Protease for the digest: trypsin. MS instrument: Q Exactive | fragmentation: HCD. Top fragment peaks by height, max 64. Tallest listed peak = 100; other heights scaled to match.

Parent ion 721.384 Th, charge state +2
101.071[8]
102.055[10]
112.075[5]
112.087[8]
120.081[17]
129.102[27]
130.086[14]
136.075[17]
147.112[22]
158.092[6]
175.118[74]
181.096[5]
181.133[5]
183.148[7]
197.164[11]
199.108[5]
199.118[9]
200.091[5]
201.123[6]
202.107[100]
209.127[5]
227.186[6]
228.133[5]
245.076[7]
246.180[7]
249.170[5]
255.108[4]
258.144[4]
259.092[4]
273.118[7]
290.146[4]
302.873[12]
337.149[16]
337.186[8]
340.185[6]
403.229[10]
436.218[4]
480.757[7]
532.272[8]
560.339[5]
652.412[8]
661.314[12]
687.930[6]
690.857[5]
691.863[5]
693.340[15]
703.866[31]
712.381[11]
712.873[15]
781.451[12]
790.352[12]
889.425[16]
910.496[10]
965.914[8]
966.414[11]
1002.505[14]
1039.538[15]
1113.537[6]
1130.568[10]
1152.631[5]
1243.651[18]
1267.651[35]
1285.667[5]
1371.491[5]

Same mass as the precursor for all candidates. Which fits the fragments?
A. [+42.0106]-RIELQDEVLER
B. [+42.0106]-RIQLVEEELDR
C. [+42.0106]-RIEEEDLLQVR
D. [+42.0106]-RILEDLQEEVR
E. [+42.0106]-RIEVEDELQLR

[+42.0106]-RIQLVEEELDR, option B.

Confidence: probable, 85%
Ions assigned:
y1 +R: 175.118
y2 +D: 290.146
y3 +L: 403.229
y4 +E: 532.272
y5 +E: 661.314
y6 +E: 790.352
y7 +V: 889.425
y8 +L: 1002.505
y9 +Q: 1130.568
y10 +I: 1243.651
b1 +[+42.0106]-R: 199.118
b5: 652.412
b6 +E: 781.451
b7 +E: 910.496
b8 +E: 1039.538
b9 +L: 1152.631
b10 +D: 1267.651
y1-NH3: 158.092
y2-NH3: 273.118
y9-NH3: 1113.537
prec-H2O²⁺: 712.381
prec-NH3²⁺: 712.873
int EE: 259.092
Q immonium: 101.071
E immonium: 102.055
R-NH3 immonium: 112.087